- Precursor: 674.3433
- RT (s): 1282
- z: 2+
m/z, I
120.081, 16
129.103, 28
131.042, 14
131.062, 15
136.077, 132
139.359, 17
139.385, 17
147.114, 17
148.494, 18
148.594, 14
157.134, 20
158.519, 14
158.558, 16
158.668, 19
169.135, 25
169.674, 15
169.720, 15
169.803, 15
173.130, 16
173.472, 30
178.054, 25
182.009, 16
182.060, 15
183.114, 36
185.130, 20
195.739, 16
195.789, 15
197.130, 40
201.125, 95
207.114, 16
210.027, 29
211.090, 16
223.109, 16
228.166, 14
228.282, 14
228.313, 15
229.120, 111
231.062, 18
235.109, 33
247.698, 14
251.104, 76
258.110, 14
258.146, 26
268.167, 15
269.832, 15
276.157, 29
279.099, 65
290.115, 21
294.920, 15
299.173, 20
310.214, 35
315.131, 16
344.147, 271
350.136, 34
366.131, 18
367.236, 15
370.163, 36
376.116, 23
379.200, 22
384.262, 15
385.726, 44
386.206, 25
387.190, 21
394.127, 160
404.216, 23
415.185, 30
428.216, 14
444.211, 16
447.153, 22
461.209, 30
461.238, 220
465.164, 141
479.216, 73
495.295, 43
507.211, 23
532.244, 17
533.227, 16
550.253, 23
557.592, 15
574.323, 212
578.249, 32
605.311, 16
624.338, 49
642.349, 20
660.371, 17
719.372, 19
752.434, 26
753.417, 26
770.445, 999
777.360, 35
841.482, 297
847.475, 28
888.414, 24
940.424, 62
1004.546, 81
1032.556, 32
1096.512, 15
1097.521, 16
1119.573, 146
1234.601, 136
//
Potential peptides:
1. IDDYAPVIGQEK (99%)
Mods: none
Chemical formula: C60H94N14O21
Explained intensity: 78%
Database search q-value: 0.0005
Protein: Trehalose synthase (treT, A0A6G7GT72)
Residues: 12-23
Precursor neutral mass: 1346.672 Da
Order taken from the database: P6-V7
Fragment matches: y1+ at 147.114; y2+ at 276.157; y3+ at 404.216; y4+ at 461.238; y5+ at 574.323; y7+ at 770.445; y7++ at 385.726; y8+ at 841.482; y9+ at 1004.546; y10+ at 1119.573; y11+ at 1234.601; b2+ at 229.120; b3+ at 344.147; b4+ at 507.211; b5+ at 578.249; y1-H2O+ at 129.103; y2-H2O+ at 258.146; y3-H2O+ at 386.206; y3-NH3+ at 387.190; y4-NH3+ at 444.211; y7-H2O+ at 752.434; y7-NH3+ at 753.417; a2+ at 201.125; a4+ at 479.216; a5+ at 550.253; int. PV-CO at 169.135; int. PV at 197.130; int. YA-CO at 207.114; int. DD at 231.062; int. YA at 235.109; int. DY-CO at 251.104; int. QE at 258.110; int. APV at 268.167; int. DY at 279.099; int. IGQ at 299.173; int. PVI at 310.214; int. GQE at 315.131; int. DYA at 350.136; int. PVIG at 367.236; int. DDY at 394.127; int. IGQE at 428.216; int. DDYA at 465.164; int. PVIGQ at 495.295; int. PVIGQE at 624.338; immonium Y at 136.077

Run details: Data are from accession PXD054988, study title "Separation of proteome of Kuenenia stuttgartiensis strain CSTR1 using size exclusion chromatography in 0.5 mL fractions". The origin of the sample is Candidatus Kuenenia stuttgartensis. Recorded for this sample: run type: fraction series; strain: CSTR1; material: cell extract; extract: size exclusion fraction F17 (0.5 mL); fraction: F17. The peptides result from digestion with trypsin. Instrument and fragmentation method: Orbitrap Fusion, HCD.